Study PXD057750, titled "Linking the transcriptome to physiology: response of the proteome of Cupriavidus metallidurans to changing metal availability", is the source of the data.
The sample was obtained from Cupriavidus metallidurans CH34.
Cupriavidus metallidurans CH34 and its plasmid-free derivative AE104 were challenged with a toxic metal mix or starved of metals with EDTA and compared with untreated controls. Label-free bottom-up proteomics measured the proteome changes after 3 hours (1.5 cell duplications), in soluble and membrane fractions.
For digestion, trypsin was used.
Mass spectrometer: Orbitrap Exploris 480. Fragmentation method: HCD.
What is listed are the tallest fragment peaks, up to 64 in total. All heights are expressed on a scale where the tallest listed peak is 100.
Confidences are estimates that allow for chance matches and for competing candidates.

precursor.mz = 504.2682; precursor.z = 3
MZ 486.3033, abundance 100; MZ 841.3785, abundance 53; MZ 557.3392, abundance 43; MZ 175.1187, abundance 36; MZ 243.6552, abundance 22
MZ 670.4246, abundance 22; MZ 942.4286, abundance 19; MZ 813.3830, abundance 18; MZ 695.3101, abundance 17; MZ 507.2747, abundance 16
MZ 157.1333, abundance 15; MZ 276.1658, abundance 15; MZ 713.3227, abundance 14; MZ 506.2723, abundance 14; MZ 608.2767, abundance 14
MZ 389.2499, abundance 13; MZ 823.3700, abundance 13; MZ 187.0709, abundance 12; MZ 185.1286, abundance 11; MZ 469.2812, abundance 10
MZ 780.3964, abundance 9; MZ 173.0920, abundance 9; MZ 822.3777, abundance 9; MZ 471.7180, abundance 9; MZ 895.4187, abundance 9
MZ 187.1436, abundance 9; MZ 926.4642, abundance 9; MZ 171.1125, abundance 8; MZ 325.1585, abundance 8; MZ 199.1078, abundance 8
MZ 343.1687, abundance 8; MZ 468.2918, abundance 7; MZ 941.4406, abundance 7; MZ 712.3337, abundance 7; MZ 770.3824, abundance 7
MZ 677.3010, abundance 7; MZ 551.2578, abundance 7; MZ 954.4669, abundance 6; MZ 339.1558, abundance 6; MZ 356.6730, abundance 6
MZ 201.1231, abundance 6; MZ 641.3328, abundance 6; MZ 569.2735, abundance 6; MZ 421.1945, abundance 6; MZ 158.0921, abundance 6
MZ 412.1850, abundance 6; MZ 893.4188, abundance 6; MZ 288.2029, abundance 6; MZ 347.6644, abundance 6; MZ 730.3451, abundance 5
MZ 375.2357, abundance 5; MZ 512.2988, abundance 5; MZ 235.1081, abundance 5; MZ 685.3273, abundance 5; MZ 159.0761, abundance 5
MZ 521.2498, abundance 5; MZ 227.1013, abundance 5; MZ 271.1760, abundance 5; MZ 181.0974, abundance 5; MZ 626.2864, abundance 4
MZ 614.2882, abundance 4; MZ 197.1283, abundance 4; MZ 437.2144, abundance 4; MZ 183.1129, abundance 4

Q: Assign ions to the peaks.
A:
* 157.1333 = int. LA-CO
* 158.0921 = y1-NH3
* 159.0761 = a2
* 171.1125 = int. PT-CO
* 175.1187 = y1
* 181.0974 = int. PT-H2O
* 185.1286 = int. LA
* 187.0709 = b2
* 199.1078 = int. PT
* 227.1013 = int. PE
* 243.6552 = y4++
* 271.1760 = y2-NH3
* 288.2029 = y2
* 325.1585 = b3-H2O
* 343.1687 = b3
* 389.2499 = y3
* 412.1850 = b8-H2O++
* 421.1945 = b8++
* 468.2918 = y4-H2O
* 469.2812 = y4-NH3
* 486.3033 = y4
* 551.2578 = b5-H2O
* 557.3392 = y5
* 569.2735 = b5
* 608.2767 = b6-H2O
* 626.2864 = b6
* 670.4246 = y6
* 685.3273 = a7
* 695.3101 = b7-H2O
* 713.3227 = b7
* 813.3830 = a8
* 823.3700 = b8-H2O
* 841.3785 = b8
* 926.4642 = a9
* 954.4669 = b9

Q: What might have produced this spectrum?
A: EGRPEGSQLAPTLR
Chance of being right: 99%